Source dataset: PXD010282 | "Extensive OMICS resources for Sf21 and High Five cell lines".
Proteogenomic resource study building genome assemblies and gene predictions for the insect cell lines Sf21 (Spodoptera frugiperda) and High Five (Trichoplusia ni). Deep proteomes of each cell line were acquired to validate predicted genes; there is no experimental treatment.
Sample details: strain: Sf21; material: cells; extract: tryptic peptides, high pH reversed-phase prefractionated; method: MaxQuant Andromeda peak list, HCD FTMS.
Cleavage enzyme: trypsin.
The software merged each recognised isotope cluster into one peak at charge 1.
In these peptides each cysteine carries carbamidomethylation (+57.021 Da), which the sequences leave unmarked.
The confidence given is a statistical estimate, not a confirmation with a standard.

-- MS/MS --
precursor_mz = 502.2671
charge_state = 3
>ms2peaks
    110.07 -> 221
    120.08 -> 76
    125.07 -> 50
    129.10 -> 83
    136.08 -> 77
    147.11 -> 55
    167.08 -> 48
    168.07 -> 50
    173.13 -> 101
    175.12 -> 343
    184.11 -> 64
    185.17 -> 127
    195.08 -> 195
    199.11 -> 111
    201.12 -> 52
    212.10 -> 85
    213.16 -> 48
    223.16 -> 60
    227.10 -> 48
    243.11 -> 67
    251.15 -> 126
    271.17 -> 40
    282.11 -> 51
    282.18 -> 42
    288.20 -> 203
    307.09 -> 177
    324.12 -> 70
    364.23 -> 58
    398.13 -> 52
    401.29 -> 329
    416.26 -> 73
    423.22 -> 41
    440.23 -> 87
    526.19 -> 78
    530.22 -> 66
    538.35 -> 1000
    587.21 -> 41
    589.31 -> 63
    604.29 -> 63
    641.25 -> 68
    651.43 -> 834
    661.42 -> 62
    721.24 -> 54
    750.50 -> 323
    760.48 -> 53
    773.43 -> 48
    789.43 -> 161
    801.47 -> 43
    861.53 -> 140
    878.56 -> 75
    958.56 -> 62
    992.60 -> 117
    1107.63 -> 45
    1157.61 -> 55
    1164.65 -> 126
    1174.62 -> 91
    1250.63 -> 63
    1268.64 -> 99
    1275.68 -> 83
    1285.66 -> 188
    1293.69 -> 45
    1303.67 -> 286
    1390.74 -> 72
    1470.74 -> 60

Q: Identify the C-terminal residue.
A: R (arginine).

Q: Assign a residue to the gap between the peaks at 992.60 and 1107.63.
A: The spacing of 115.03 matches aspartate (D), whose residue mass is 115.03.

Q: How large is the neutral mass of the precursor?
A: 1503.779 Da, calculated as (m/z − 1.00728) × 3.

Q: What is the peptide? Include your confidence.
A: NPEGDNQVLHILR (99%)

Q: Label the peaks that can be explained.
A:
ion	m/z
y4	538.35
y5	651.43
y1	175.12
y3	401.29
y6	750.50
imm(H)	110.07
y2	288.20
b2-NH3	195.08
y7-NH3	861.53
internal VL-CO	185.17
y10	1164.65
internal LH	251.15
y8	992.60
internal PE-CO	199.11
b2	212.10
y11-H2O	1275.68
y7	878.56
y12	1390.74
b3-NH3	324.12
internal PEGDNQ	641.25
internal NQ	243.11
a2	184.11
internal LH-CO	223.16
internal LHI	364.23
internal VL	213.16
internal PE	227.10
y9	1107.63
y11	1293.69
y2-NH3	271.17